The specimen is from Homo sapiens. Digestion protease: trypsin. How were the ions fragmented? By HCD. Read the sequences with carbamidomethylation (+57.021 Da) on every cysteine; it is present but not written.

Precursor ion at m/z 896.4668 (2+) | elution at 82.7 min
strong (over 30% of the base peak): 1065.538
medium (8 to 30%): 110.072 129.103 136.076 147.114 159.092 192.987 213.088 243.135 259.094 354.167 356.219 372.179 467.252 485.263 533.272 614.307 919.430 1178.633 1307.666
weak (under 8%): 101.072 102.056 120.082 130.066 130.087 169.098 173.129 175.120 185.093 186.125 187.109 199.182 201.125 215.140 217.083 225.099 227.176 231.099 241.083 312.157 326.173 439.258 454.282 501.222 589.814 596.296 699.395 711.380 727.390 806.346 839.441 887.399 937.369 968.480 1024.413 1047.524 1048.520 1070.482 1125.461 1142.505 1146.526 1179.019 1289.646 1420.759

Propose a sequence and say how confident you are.
EQ(deam)LLELPEQQEGHLK
Confidence: 99%

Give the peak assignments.
147.114  y1
454.282  y4
711.380  y6
839.441  y7
968.480  y8
1065.538  y9
533.272  y9^2+
1178.633  y10
589.814  y10^2+
1307.666  y11
1420.759  y12
259.094  b2
372.179  b3
485.263  b4
614.307  b5
727.390  b6
129.103  y1-H2O
130.087  y1-NH3
1047.524  y9-H2O
1048.520  y9-NH3
1289.646  y11-H2O
241.083  b2-H2O
354.167  b3-H2O
467.252  b4-H2O
596.296  b5-H2O
102.056  a1
231.099  a2
699.395  a6
199.182  LL-CO internal
215.140  Q(deam)L-CO internal
227.176  LL internal
243.135  Q(deam)L internal
356.219  Q(deam)LL internal
101.072  immonium Q
110.072  immonium H

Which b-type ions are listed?
b2, b3, b4, b5 and b6.

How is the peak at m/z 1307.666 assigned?
Peak m/z 1307.666 -> y11: the last 11 residues (ELPEQQEGHLK), charge 1+.

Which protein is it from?
Involucrin (IVL, P07476), residues 150 to 164.

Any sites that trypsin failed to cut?
It has none.